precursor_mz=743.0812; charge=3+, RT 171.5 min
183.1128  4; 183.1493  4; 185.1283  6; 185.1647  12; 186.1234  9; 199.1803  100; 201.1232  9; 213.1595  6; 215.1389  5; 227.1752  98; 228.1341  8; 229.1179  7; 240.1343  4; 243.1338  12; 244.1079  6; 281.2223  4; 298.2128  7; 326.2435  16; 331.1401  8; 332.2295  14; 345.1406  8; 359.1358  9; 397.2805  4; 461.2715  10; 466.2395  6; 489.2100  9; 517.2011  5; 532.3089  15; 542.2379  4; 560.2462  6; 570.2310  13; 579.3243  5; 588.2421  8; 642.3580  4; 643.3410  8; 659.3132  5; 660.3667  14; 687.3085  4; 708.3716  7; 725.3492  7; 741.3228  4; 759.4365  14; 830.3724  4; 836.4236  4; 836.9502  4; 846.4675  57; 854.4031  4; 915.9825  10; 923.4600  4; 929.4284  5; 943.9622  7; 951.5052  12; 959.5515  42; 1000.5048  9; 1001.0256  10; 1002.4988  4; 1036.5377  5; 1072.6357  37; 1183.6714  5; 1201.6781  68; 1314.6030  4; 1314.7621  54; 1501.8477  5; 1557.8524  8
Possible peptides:
* LLVAGTDGWIELLSVQAEGKK (near certain)
Modified residues: none; Molecular formula: C101H167N25O31; Monoisotopic mass: 2226.2260 Da; Precursor mass error: -1.9 ppm; Share of listed intensity explained: 78%; Observed mass: 2226.222 Da; Order not fixed by the main ion series: G5-T6, G8-W9, G19-K21
Annotated peaks: 183.11 internal LS-H2O, 185.16 internal LV-CO, 186.12 internal GK, 199.18 a2, 201.12 internal LS, 213.16 internal LV, 215.14 internal IE-CO, 227.18 b2, 228.13 internal VQ, 243.13 internal IE, 244.11 internal GW, 326.24 b3, 332.23 y3, 345.14 internal AGTD, 359.14 internal DGW, 397.28 b4, 461.27 y4, 532.31 y5, 642.36 y6-H2O, 643.34 y6-NH3, 660.37 y6, 759.44 y7, 836.95 y15²⁺, 846.47 y8, 915.98 y17²⁺, 951.51 y18²⁺, 959.55 y9, 1072.64 y10, 1183.67 y11-H2O, 1201.68 y11, 1314.76 y12, 1557.85 y14

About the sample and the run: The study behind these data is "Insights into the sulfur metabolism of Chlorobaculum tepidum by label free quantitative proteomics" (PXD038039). Sample origin: Chlorobaculum tepidum TLS. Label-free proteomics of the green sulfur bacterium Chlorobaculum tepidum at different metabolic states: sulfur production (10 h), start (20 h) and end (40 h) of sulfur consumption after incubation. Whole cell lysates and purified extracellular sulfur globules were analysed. Enzyme used for proteolysis: trypsin. Ions fragmented via HCD.